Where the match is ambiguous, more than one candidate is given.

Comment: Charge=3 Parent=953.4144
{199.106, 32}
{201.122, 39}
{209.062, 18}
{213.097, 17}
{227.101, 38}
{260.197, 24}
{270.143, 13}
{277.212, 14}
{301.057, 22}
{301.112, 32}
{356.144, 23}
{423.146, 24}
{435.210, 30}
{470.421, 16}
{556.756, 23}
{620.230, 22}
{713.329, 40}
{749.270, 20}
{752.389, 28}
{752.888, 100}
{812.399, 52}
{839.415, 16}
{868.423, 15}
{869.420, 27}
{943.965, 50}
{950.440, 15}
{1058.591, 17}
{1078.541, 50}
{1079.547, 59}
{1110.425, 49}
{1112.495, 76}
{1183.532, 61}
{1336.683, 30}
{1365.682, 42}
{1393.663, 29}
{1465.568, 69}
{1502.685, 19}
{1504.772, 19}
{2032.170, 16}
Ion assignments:
- b13, 1112.495
- y12, 1465.568
- b14, 1183.532
- b9, 812.399
- y9, 1110.425
- a16, 1365.682
- b8, 713.329
- internal EGGG, 301.112
- b10 2+, 435.210
- b16, 1393.663
- b10, 869.420
- internal PEE, 356.144
- b13 2+, 556.756
- y5, 620.230
- y6, 749.270
- y2, 213.097
Interpretation: RQEGGGGAVGAGDAPIPEEPTYEYEDHG
Posterior probability: 90%
Molecular formula: C121H176N34O47
Theoretical neutral mass: 2857.2427 Da
Intensity explained: 47%
Bonds covered: 10 of 27
Protein match: Single-stranded DNA-binding protein (ssb, A0A0K2G806)
Position in protein: 109-136
Observed mass: 2857.221 Da
Residues the ladder does not order: R1-A8, A11-D13, P15-I16, P17-E19, P20-Y22, Y24-D26, H27-G28

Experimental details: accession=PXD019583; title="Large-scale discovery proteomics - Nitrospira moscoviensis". Taxonomy: Nitrospira moscoviensis. Experimental condition: run type: fraction series; strain: M-1; genome: NZ_CP011801.1; material: cells; medium: NOB mineral salts medium with nitrite; setting: membrane bioreactor, steady state; extract: soluble protein fraction, high pH reversed-phase fractionated; fraction: high pH fraction 2. The protein sample was treated with trypsin for digestion. Run on Q Exactive.